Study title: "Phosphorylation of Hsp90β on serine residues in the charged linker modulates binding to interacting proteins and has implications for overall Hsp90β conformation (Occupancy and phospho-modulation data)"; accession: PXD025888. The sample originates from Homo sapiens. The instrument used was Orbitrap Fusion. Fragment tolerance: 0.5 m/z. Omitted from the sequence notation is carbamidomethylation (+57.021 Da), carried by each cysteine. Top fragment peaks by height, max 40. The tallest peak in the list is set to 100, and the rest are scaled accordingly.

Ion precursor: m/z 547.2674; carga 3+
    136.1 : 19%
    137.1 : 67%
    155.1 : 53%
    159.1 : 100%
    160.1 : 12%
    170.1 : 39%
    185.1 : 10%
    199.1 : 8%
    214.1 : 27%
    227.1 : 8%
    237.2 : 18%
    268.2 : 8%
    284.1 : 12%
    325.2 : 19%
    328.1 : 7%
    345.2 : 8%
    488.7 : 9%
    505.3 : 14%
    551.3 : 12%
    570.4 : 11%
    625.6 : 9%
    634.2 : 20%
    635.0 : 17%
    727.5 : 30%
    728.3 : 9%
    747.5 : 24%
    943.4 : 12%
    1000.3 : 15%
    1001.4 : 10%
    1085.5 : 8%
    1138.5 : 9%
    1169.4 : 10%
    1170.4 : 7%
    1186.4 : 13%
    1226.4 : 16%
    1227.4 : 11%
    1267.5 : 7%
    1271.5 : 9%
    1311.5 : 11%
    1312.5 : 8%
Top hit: WWEEER(+10.01)YPEGIK(+8.01)
ID confidence: confident, 99%
Formula: C64[13C]12H104N12[15N]6O22; Backbone bonds with an ion: 9 of 11; Source protein: DNA topoisomerase 1 (TOP1, P11387); Location: 205-216; Neutral mass: 1638.780 Da; Residues whose order the peaks leave open: E5-Y7
Marked peaks:
    136.1 : 19% <immonium Y>
    137.1 : 67% <y1-H2O>
    155.1 : 53% <y1>
    159.1 : 100% <immonium W>
    160.1 : 12% <?>
    170.1 : 39% <?>
    185.1 : 10% <?>
    199.1 : 8% <?>
    214.1 : 27% <?>
    227.1 : 8% <?>
    237.2 : 18% <?>
    268.2 : 8% <y2>
    284.1 : 12% <?>
    325.2 : 19% <y3>
    328.1 : 7% <?>
    345.2 : 8% <a2>
    488.7 : 9% <?>
    505.3 : 14% <y8++>
    551.3 : 12% <y5>
    570.4 : 11% <?>
    625.6 : 9% <y10-H2O++>
    634.2 : 20% <y10++>
    635.0 : 17% <?>
    727.5 : 30% <y11++>
    728.3 : 9% <?>
    747.5 : 24% <?>
    943.4 : 12% <?>
    1000.3 : 15% <?>
    1001.4 : 10% <?>
    1085.5 : 8% <?>
    1138.5 : 9% <y9>
    1169.4 : 10% <b8-NH3>
    1170.4 : 7% <b8-NH3 isotope>
    1186.4 : 13% <b8>
    1226.4 : 16% <?>
    1227.4 : 11% <?>
    1267.5 : 7% <y10>
    1271.5 : 9% <?>
    1311.5 : 11% <?>
    1312.5 : 8% <?>